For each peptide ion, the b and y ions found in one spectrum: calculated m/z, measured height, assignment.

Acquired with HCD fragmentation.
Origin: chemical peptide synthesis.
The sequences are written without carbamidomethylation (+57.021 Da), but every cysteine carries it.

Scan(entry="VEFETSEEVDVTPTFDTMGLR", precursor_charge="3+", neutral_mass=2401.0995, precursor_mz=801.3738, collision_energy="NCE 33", peak_list=[
    (175.119,60,"y1"),
    (229.118,31,"b2"),
    (288.203,4,"y2"),
    (345.224,4,"y3"),
    (376.187,4,"b3"),
    (476.265,4,"y4"),
    (505.229,3,"b4"),
    (519.258,18,"y9^2"),
    (569.782,3,"y10^2"),
    (577.313,22,"y5"),
    (606.277,4,"b5"),
    (692.340,15,"y6"),
    (822.352,8,"b7"),
    (839.408,21,"y7"),
    (940.456,23,"y8"),
    (951.394,7,"b8"),
    (1037.508,100,"y9"),
    (1050.463,4,"b9"),
    (1087.502,2,"y19^2"),
    (1138.556,22,"y10"),
    (1165.490,6,"b10"),
    (1237.625,5,"y11"),
    (1352.651,6,"y12")
])

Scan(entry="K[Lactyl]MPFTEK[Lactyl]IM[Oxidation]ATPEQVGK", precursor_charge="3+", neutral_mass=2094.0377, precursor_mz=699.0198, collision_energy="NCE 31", peak_list=[
    (147.113,21,"y1"),
    (204.134,41,"y2"),
    (303.203,13,"y3"),
    (329.182,22,"y6^2"),
    (332.164,44,"b2"),
    (379.706,1,"y7^2"),
    (431.261,17,"y4"),
    (488.742,6,"y9^2"),
    (503.749,3,"b7^2"),
    (545.284,5,"y10^2"),
    (560.291,15,"b8^2"),
    (560.304,15,"y5"),
    (576.285,11,"b4"),
    (633.809,2,"b9^2"),
    (657.357,100,"y6"),
    (669.328,2,"b10^2"),
    (677.333,3,"b5"),
    (758.404,30,"y7"),
    (760.387,6,"y13^2"),
    (768.378,8,"b12^2"),
    (806.375,9,"b6"),
    (829.441,30,"y8"),
    (832.899,4,"b13^2"),
    (882.448,6,"y15^2"),
    (946.463,2,"b15^2"),
    (947.968,2,"y16^2"),
    (976.477,32,"y9"),
    (1006.491,21,"b7"),
    (1089.561,16,"y10"),
    (1119.575,3,"b8"),
    (1289.677,2,"y11"),
    (1666.836,1,"y14")
])

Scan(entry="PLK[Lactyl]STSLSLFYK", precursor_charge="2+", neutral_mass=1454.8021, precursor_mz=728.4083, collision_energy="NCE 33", peak_list=[
    (147.113,66,"y1"),
    (211.144,40,"b2"),
    (310.176,65,"y2"),
    (411.260,74,"b3"),
    (443.748,8,"b8^2"),
    (457.245,42,"y3"),
    (498.292,8,"b4"),
    (570.329,17,"y4"),
    (657.361,20,"y5"),
    (686.372,8,"b6"),
    (770.445,9,"y6"),
    (857.477,16,"y7"),
    (958.524,33,"y8"),
    (1045.556,100,"y9"),
    (1245.672,89,"y10"),
    (1358.757,18,"y11")
])

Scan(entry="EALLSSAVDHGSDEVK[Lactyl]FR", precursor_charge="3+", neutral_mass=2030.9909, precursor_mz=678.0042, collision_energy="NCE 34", peak_list=[
    (175.119,14,"y1"),
    (201.087,46,"b2"),
    (314.171,20,"b3"),
    (322.187,5,"y2"),
    (522.303,11,"y3"),
    (573.781,34,"y9^2"),
    (621.372,9,"y4"),
    (631.294,19,"y10^2"),
    (680.828,13,"y11^2"),
    (716.347,18,"y12^2"),
    (750.414,16,"y5"),
    (759.863,35,"y13^2"),
    (803.379,100,"y14^2"),
    (859.921,47,"y15^2"),
    (865.441,7,"y6"),
    (916.463,15,"y16^2"),
    (951.981,2,"y17^2"),
    (952.473,20,"y7"),
    (1009.495,69,"y8"),
    (1023.511,1,"b10"),
    (1146.554,30,"y9"),
    (1261.581,34,"y10"),
    (1360.649,7,"y11"),
    (1431.686,2,"y12"),
    (1518.718,1,"y13"),
    (1605.750,1,"y14")
])

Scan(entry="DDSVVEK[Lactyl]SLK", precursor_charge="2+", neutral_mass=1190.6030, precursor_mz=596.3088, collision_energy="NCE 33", peak_list=[
    (147.113,15,"y1"),
    (231.061,31,"b2"),
    (260.197,3,"y2"),
    (318.093,23,"b3"),
    (347.229,18,"y3"),
    (417.162,5,"b4"),
    (547.345,18,"y4"),
    (676.388,37,"y5"),
    (775.456,100,"y6"),
    (874.524,20,"y7"),
    (961.556,17,"y8")
])